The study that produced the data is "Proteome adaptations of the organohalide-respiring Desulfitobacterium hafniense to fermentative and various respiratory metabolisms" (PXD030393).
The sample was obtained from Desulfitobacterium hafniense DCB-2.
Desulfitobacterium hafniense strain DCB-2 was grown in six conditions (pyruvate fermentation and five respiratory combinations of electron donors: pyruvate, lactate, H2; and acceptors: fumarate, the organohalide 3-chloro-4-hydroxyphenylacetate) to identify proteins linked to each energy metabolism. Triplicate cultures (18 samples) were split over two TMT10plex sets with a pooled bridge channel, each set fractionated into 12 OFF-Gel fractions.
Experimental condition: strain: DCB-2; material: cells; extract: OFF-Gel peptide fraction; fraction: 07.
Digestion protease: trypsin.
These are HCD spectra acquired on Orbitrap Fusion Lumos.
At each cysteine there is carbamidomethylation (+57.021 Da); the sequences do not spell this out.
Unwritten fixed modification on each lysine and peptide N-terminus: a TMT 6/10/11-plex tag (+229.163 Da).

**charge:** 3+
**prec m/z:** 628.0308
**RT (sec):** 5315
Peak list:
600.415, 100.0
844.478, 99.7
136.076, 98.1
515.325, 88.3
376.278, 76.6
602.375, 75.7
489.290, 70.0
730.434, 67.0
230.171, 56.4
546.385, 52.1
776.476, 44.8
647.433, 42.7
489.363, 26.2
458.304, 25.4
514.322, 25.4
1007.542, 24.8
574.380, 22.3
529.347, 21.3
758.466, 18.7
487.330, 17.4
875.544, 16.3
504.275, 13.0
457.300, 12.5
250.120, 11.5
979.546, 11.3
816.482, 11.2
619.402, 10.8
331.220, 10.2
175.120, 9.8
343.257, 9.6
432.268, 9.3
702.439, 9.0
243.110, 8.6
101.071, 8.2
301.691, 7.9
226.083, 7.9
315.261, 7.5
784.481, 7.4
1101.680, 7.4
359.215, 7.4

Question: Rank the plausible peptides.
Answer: TTGLQNYVETGIK (99%)

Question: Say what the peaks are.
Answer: 101.071: imm(Q), 136.076: imm(Y), 230.171: tag ion, 243.110: internal QN, 331.220: b1, 376.278: y1, 432.268: b2, 489.290: b3, 489.363: y2, 546.385: y3, 574.380: a4, 602.375: b4, 647.433: y4, 702.439: a5, 730.434: b5, 758.466: y5-18, 776.476: y5, 816.482: a6, 844.478: b6, 875.544: y6, 979.546: a7, 1007.542: b7